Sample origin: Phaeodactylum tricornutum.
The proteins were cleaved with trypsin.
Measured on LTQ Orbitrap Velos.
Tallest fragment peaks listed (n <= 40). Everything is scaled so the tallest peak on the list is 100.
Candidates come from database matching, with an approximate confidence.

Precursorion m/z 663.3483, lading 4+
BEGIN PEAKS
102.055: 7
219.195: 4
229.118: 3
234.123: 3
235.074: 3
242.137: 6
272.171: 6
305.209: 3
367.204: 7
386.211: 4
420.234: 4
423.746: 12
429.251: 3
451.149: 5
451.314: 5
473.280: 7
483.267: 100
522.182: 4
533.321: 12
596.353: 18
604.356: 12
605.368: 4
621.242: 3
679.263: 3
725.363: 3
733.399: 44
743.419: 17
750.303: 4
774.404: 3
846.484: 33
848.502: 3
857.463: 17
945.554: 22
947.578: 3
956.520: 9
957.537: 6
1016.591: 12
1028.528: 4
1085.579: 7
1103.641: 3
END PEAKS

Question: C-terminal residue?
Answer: Arginine, R.

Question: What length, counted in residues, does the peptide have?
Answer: It contains 21 residues.

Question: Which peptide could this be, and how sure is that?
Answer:
1. [iTRAQ8plex]-DIAELVASM[Oxidation]TDVEVNFIPNPR, 0.99

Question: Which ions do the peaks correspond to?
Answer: y2 = 272.17; y3 = 386.21; y4 = 483.27; y4^2 = 242.14; y5 = 596.35; y6 = 743.42; y7 = 857.46; y8 = 956.52; y9 = 1085.58; b1 = 420.23; b2 = 533.32; b3 = 604.36; b4 = 733.40; b5 = 846.48; b6 = 945.55; b7 = 1016.59; b8 = 1103.64; internal VE = 229.12; internal SM[Oxidation] = 235.07; internal SM[Oxidation]TD = 451.15; E immonium = 102.06

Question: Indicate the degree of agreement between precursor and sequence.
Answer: +0.5 ppm, based on a calculated m/z of 663.3479.

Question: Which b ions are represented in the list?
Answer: b1, b2, b3, b4, b5, b6, b7 and b8.